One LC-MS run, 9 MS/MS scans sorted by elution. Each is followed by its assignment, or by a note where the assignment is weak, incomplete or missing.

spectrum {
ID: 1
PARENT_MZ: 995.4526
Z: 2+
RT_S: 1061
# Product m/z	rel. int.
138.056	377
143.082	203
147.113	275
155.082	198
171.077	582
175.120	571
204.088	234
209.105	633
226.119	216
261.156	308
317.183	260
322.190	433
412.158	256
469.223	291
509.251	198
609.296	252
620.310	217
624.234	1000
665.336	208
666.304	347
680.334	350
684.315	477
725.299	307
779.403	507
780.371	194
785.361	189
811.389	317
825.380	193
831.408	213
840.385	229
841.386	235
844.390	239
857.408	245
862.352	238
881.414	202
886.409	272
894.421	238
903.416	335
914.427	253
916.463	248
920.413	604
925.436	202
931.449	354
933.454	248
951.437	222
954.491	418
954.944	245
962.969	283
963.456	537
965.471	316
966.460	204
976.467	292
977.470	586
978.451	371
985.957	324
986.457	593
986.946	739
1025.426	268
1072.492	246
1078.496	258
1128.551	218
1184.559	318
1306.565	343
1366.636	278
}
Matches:
  AHLM(ox)SQPLAYHTPDC(triox)NK, 0.80
Identified fragments:
m/z 147.113: y(1) +K
m/z 261.156: y(2) +N
m/z 624.234: y(5) +PDC(triox)
m/z 862.352: y(7) +HT
m/z 1306.565: y(11)
m/z 209.105: b(2) +AH
m/z 322.190: b(3) +L
m/z 469.223: b(4) +M(ox)
m/z 684.315: b(6) +SQ
m/z 965.471: b(9) +PLA
m/z 1128.551: b(10) +Y
m/z 1366.636: b(12) +HT
m/z 666.304: b(6)-H2O
m/z 986.457: precursor-H2O^2
m/z 986.946: precursor-NH3^2

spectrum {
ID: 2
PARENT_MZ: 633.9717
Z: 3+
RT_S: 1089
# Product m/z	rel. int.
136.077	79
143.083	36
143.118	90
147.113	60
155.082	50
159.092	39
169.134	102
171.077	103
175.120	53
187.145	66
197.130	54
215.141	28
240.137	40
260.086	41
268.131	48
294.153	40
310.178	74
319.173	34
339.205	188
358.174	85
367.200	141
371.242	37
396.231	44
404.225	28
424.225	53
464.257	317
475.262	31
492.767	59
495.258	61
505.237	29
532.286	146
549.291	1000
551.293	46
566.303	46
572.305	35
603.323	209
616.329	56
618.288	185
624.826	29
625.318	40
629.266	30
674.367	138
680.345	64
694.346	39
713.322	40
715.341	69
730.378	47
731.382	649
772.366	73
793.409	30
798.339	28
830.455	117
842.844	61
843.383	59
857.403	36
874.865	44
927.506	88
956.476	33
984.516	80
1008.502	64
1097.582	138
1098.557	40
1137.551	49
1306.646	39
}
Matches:
  TIRPMDM(diox)ETIEASVM(ox)K, 0.25
  TIRPM(diox)DMETIEASVM(ox)K, 0.15
The peaks do not settle the modification site.
Identified fragments under the best match:
m/z 147.113: y(1) +K
m/z 294.153: y(2) +M(ox)
m/z 551.293: y(5) +ASV
m/z 793.409: y(7) +IE
m/z 843.383: y(14)^2
m/z 215.141: b(2) +TI
m/z 371.242: b(3) +R
m/z 616.329: y(6)-CH4SO
m/z 197.130: b(2)-H2O
m/z 187.145: a(2)

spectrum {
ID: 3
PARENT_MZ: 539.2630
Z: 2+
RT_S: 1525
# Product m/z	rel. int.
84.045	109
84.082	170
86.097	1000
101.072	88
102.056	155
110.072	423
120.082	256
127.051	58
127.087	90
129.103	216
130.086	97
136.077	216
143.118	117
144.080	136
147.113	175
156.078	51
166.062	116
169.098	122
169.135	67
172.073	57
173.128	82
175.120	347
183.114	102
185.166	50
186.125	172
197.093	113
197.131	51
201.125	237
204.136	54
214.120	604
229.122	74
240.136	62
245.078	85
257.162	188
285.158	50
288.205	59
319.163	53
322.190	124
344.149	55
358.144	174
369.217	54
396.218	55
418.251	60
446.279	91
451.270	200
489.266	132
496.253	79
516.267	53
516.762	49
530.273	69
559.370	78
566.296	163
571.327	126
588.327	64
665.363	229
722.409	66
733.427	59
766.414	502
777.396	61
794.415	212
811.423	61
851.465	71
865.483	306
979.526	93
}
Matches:
  (fo)-HTNFVEFR, 0.25
  PATQC(cam)ISDGK picked at isotope +1, 0.10
More than one sequence is compatible with the scan.
Identified fragments under the best match:
m/z 175.120: y(1) +R
m/z 322.190: y(2) +F
m/z 811.423: y(6)
m/z 166.062: b(1) +(fo)-H
m/z 84.045: Imm-E-H2O
m/z 102.056: Imm-E
m/z 110.072: Imm-H
m/z 120.082: Imm-F

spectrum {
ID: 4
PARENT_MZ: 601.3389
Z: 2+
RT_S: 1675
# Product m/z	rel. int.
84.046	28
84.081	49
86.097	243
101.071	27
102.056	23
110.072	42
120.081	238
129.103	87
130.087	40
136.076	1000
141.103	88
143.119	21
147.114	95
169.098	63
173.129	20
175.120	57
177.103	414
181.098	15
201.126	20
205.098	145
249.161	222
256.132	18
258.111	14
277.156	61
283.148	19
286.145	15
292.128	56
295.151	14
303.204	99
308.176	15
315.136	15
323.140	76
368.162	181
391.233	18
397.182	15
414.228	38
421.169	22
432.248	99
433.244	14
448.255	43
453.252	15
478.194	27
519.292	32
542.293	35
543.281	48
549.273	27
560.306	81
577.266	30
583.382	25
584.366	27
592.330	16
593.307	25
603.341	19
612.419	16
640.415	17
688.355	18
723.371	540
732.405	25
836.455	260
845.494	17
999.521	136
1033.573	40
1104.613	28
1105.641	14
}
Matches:
  PASTLNVAGPFK, 0.95
Modifications: none; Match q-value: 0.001; Protein match: Synaptopodin-2 (SYNPO2, Q9UMS6); Position in protein: 818-829; Species: Homo sapiens; Residues whose order the peaks leave open: N6-V7, P10-F11
Identified fragments:
m/z 147.114: y(1) +K
m/z 391.233: y(3) +PF
m/z 448.255: y(4) +G
m/z 519.292: y(5) +A
m/z 732.405: y(7) +NV
m/z 845.494: y(8) +L
m/z 1033.573: y(10) +ST
m/z 1104.613: y(11) +A
m/z 169.098: b(2) +PA
m/z 256.132: b(3) +S
m/z 129.103: y(1)-H2O
m/z 130.087: y(1)-NH3
m/z 277.156: y(2)-NH3
m/z 141.103: a(2)
m/z 592.330: precursor-H2O^2
m/z 84.081: Imm-K-NH3
m/z 86.097: Imm-L/I
m/z 120.081: Imm-F

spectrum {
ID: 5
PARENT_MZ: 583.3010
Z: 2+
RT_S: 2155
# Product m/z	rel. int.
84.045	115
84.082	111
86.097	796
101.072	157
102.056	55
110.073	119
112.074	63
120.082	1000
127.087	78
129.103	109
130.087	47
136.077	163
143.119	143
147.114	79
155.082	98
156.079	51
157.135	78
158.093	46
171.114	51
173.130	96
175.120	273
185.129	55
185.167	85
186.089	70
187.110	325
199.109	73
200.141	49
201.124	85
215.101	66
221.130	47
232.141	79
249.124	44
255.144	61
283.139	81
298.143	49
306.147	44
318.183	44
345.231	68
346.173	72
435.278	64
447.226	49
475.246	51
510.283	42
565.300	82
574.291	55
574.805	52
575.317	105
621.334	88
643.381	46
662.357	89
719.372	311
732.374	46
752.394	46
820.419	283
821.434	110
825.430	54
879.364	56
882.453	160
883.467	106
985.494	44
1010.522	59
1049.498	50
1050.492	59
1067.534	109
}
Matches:
  (fo)-VAFTGSTEIGR, 0.85
Modifications: formylation on the N-terminus; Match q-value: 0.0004; Protein match: Aldehyde dehydrogenase, mitochondrial (ALDH2, P05091); Position in protein: 258-268; Species: Homo sapiens; Residues whose order the peaks leave open: V1-A2, T7-I9
Identified fragments:
m/z 175.120: y(1) +R
m/z 232.141: y(2) +G
m/z 575.317: y(5) +TEI
m/z 662.357: y(6) +S
m/z 719.372: y(7) +G
m/z 820.419: y(8) +T
m/z 199.109: b(2) +(fo)-VA
m/z 346.173: b(3) +F
m/z 447.226: b(4) +T
m/z 158.093: y(1)-NH3
m/z 475.246: y(9)-H2O^2
m/z 171.114: a(2)
m/z 318.183: a(3)
m/z 574.291: precursor-H2O^2
m/z 221.130: FT-CO internal
m/z 249.124: FT internal
m/z 306.147: FTG internal
m/z 84.045: Imm-E-H2O
m/z 86.097: Imm-L/I
m/z 102.056: Imm-E
m/z 120.082: Imm-F

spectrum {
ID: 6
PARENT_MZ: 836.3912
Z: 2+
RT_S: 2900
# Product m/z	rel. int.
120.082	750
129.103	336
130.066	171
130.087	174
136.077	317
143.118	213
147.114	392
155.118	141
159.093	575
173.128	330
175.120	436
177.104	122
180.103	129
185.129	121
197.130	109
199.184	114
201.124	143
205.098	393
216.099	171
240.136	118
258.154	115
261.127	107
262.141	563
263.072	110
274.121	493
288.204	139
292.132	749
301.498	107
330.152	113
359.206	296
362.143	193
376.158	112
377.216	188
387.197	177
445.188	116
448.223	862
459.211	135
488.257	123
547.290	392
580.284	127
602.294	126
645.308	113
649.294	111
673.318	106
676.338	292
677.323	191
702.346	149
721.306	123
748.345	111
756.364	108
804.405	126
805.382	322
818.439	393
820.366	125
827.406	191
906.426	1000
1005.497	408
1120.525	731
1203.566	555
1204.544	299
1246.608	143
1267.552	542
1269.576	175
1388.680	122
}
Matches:
  FGSLM(ox)DVTEEVWDK, 0.50
  FGSIM(ox)DVTEEVWDK, 0.50
These differ only by I and L, which have the same mass.
Identified fragments under the best match:
m/z 147.114: y(1) +K
m/z 262.141: y(2) +D
m/z 448.223: y(3) +W
m/z 547.290: y(4) +V
m/z 676.338: y(5) +E
m/z 805.382: y(6) +E
m/z 906.426: y(7) +T
m/z 1005.497: y(8) +V
m/z 1120.525: y(9) +D
m/z 1267.552: y(10) +M(ox)
m/z 205.098: b(2) +FG
m/z 292.132: b(3) +S
m/z 129.103: y(1)-H2O
m/z 130.087: y(1)-NH3
m/z 1203.566: y(10)-CH4SO
m/z 274.121: b(3)-H2O
m/z 488.257: b(5)-CH4SO
m/z 702.346: b(7)-CH4SO
m/z 748.345: b(7)-H2O
m/z 177.104: a(2)
m/z 173.128: SL-CO internal
m/z 201.124: SL internal
m/z 261.127: LM(ox) internal
m/z 263.072: M(ox)D internal
m/z 362.143: M(ox)DV internal
m/z 376.158: LM(ox)D internal
m/z 459.211: VTEE internal
m/z 120.082: Imm-F
m/z 159.093: Imm-W

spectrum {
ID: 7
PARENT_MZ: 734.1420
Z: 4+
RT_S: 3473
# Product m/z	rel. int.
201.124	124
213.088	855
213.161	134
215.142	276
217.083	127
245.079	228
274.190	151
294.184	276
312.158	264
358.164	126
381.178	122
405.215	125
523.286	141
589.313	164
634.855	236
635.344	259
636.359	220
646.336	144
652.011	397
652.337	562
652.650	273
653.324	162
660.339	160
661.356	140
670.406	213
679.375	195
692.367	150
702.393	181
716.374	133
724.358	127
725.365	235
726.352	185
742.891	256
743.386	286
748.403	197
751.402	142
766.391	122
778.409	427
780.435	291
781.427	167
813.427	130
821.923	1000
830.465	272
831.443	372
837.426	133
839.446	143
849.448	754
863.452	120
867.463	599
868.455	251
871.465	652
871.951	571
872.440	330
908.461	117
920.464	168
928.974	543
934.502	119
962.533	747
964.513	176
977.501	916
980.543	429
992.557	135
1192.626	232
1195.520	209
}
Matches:
  TIVLHDTSLPDVSATDFEK(me)VDLTQFK, 0.60
  TIVLHDTSLPDVSATDFE(me)KVDLTQFK, 0.20
The peaks do not settle the modification site.
Protein match: Ketohexokinase (KHK, P50053); Position in protein: 109-134; Species: Homo sapiens
Identified fragments under the best match:
m/z 294.184: y(2) +FK
m/z 523.286: y(4) +TQ
m/z 751.402: y(6) +DL
m/z 634.855: y(10)^2
m/z 692.367: y(11)^2 +D
m/z 742.891: y(12)^2 +T
m/z 778.409: y(13)^2 +A
m/z 821.923: y(14)^2 +S
m/z 871.465: y(15)^2 +V
m/z 928.974: y(16)^2 +D
m/z 977.501: y(17)^2 +P
m/z 652.011: y(17)^3
m/z 215.142: b(2) +TI
m/z 679.375: b(6)
m/z 780.435: b(7) +T
m/z 867.463: b(8) +S
m/z 980.543: b(9) +L
m/z 1192.626: b(11) +PD
m/z 405.215: y(3)-NH3
m/z 813.427: y(14)-NH3^2
m/z 920.464: y(16)-NH3^2
m/z 661.356: b(6)-H2O
m/z 849.448: b(8)-H2O
m/z 962.533: b(9)-H2O
m/z 716.374: b(14)-H2O^2
m/z 201.124: SL internal
m/z 213.088: PD internal
m/z 213.161: IV internal
m/z 217.083: DT internal
m/z 312.158: PDV internal
m/z 743.386: y(12)^2 isotope

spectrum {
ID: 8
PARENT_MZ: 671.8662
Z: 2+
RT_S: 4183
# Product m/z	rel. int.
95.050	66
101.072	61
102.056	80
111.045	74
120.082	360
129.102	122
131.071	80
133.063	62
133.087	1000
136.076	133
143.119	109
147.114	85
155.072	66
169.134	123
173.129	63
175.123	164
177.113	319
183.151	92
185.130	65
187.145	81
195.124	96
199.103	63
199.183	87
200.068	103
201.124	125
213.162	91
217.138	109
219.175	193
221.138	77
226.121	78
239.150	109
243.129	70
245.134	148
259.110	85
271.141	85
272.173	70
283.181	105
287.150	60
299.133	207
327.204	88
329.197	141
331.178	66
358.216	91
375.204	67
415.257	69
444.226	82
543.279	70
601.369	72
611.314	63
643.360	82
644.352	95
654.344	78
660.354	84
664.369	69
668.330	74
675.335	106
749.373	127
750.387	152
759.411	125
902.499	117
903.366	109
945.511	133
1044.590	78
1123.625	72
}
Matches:
  (fo)-GGGVVSVVWEGLR, 0.35
Identified fragments:
m/z 660.354: y(5)
m/z 759.411: y(6) +V
m/z 945.511: y(8) +SV
m/z 1044.590: y(9) +V
m/z 200.068: b(3) +(fo)-GGG
m/z 299.133: b(4) +V
m/z 271.141: a(4)
m/z 102.056: Imm-E

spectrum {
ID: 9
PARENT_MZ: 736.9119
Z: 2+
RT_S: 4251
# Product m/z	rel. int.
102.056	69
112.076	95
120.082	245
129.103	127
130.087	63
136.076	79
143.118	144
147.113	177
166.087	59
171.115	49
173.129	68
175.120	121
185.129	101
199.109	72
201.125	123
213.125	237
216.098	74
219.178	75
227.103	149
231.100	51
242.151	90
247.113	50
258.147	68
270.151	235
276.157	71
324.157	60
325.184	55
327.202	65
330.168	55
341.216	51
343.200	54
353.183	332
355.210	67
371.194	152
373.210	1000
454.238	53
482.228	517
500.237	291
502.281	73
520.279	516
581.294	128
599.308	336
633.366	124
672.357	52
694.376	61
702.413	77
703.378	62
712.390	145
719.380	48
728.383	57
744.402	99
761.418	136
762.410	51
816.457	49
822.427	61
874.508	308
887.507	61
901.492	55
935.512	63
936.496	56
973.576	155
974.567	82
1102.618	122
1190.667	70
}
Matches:
  (fo)-ALGTEVIQLFPEK, 0.90
Modifications: formylation on the N-terminus; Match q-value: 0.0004; Protein match: Apoptosis-inducing factor 1, mitochondrial (AIFM1, O95831); Position in protein: 325-337; Species: Homo sapiens; Residues whose order the peaks leave open: A1-L2, G3-T4
Identified fragments:
m/z 147.113: y(1) +K
m/z 276.157: y(2) +E
m/z 373.210: y(3) +P
m/z 520.279: y(4) +F
m/z 633.366: y(5) +L
m/z 761.418: y(6) +Q
m/z 874.508: y(7) +I
m/z 973.576: y(8) +V
m/z 1102.618: y(9) +E
m/z 213.125: b(2) +(fo)-AL
m/z 371.194: b(4) +GT
m/z 500.237: b(5) +E
m/z 599.308: b(6) +V
m/z 712.390: b(7) +I
m/z 129.103: y(1)-H2O
m/z 130.087: y(1)-NH3
m/z 258.147: y(2)-H2O
m/z 744.402: y(6)-NH3
m/z 353.183: b(4)-H2O
m/z 482.228: b(5)-H2O
m/z 581.294: b(6)-H2O
m/z 694.376: b(7)-H2O
m/z 185.129: a(2)
m/z 242.151: a(3)
m/z 343.200: a(4)
m/z 143.118: LG-CO internal
m/z 171.115: LG internal
m/z 199.109: PE-CO internal
m/z 227.103: PE internal
m/z 231.100: TE internal
m/z 330.168: TEV internal
m/z 102.056: Imm-E
m/z 120.082: Imm-F

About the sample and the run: Organism: Homo sapiens. Sample conditions: material: kidney biopsy, formalin-fixed paraffin-embedded; clinical group: focal segmental glomerulosclerosis (children). Proteolysis: trypsin. Instrument = Q Exactive HF; fragmentation = HCD.